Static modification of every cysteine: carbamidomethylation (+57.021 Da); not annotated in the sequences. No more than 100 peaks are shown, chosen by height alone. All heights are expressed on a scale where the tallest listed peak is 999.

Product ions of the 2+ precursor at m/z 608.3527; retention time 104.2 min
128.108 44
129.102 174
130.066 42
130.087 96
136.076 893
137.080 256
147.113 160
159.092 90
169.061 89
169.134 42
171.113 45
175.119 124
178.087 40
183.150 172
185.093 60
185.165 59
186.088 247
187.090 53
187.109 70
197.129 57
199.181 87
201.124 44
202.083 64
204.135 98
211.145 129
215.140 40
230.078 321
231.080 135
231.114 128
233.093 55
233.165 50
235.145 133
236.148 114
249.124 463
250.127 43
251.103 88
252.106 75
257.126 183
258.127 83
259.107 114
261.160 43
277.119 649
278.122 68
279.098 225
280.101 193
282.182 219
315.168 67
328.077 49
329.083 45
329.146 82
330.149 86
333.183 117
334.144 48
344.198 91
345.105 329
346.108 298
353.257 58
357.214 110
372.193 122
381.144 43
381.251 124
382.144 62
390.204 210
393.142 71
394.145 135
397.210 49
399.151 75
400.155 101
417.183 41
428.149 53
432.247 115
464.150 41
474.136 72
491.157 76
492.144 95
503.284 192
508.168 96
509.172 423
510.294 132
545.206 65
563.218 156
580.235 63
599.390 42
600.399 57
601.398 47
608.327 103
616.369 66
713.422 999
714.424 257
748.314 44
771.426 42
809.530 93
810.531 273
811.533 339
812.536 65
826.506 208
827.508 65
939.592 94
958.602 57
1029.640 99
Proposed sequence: EFIIPIAVEGK
Probability: 0.99
Modified residues: none | Elemental formula: C58H94N12O16 | Explained intensity: 36% | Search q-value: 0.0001 | Measured neutral mass: 1214.691 Da | Order not fixed by the main ion series: E1-F2, V8-E9
Matched peaks: 713.422 [b6]; 277.119 [b2]; 249.124 [a2]; 714.424 [b6 isotope]; 282.182 [internal PIA]; 390.204 [b3]; 826.506 [y8]; 503.284 [b4]; 129.102 [y1-H2O]; 147.113 [y1]; 510.294 [internal PIAVE]; 381.251 [internal PIAV]; 372.193 [b3-H2O]; 432.247 [y4]; 259.107 [b2-H2O]; 357.214 [y7²⁺]; 204.135 [y2]; 130.087 [y1-NH3]; 939.592 [y9]; 187.109 [y2-NH3]; 278.122 [b2 isotope]; 315.168 [y3-H2O]; 616.369 [y6]; 827.508 [y8 isotope]; 250.127 [a2 isotope]

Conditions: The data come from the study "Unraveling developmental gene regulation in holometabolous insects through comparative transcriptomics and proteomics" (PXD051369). The sample comes from Bombyx mori. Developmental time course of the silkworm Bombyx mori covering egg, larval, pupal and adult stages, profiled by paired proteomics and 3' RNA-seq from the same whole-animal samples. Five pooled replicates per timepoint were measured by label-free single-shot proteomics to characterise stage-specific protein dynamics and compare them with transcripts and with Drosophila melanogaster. The sample: material: whole animal; time: pupa, day 3 post-pupation; stage: pupa. Digestion was done with trypsin. Setup: Orbitrap Exploris 480, HCD.